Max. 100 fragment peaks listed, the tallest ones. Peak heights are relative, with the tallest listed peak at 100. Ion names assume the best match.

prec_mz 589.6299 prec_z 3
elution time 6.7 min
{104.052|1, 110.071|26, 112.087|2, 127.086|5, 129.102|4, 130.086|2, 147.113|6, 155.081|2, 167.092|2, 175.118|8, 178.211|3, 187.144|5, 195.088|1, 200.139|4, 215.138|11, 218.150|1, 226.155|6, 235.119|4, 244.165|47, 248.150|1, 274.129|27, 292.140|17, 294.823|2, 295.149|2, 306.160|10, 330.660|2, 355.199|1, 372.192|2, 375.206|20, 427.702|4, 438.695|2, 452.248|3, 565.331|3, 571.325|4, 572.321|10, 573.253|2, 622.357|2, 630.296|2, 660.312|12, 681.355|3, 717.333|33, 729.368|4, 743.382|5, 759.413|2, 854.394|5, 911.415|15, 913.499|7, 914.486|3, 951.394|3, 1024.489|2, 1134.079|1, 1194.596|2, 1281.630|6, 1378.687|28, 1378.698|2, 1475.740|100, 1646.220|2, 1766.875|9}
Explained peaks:
y1 175.118
y2 306.160
y5 660.312
y5²⁺ 330.660
y6 717.333
y7 854.394
y7²⁺ 427.702
y8 911.415
y9 1024.489
y11 1194.596
y12 1281.630
y13 1378.687
y14 1475.740
b2 155.081
b3 292.140
b7 630.296
b8 743.382
b8²⁺ 372.192
b10 913.499
y14-H2O²⁺ 729.368
b3-H2O 274.129
a2 127.086
precursor 1766.875
internal GH-CO 167.092
internal GH 195.088
internal PH 235.119
internal PSGL 355.199
internal PPSGL 452.248
internal PPSGLL 565.331
immonium M 104.052
immonium H 110.071
immonium R-NH3 112.087
First choice: GPHPPSGLLGHGPQEMR
Confidence: very high
Modified residues: none; Chemical formula: C76H119N25O22S; Theoretical neutral mass: 1765.8682 Da; Precursor mass error: -0.2 ppm; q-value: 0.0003; Observed mass: 1765.868 Da

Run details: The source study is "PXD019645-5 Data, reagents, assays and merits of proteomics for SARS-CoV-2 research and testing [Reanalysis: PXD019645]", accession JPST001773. Cleaved with trypsin. Note that the instrument was Orbitrap Fusion Lumos.